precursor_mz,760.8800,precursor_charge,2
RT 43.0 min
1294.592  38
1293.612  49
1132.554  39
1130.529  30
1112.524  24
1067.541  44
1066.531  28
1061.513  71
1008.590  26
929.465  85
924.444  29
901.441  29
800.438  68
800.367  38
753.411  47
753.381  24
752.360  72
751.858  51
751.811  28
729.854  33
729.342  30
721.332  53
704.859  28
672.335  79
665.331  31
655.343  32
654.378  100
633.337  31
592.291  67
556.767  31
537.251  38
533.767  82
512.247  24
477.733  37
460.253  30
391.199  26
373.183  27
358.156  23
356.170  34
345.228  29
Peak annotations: y3 +LGR (345.228), y4 +D (460.253), y6 +PD (672.335), y7 +K (800.438), y8 +E (929.465), y9 +H (1066.531), y9²⁺ (533.767), b3 +C[+39.9949]LV (356.170), b5 +VH (592.291), b6 +E (721.332), b9 +KPD (1061.513), p-NH3²⁺ (752.360)
Sequence: C[+39.9949]LVVHEKPDDLGR
Confidence: fair
Precursor neutral mass: 1519.745 Da

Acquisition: The sample is from Adineta vaga. Experimental condition: material: whole animal soluble protein extract. enzyme=trypsin. Data were collected on timsTOF Pro.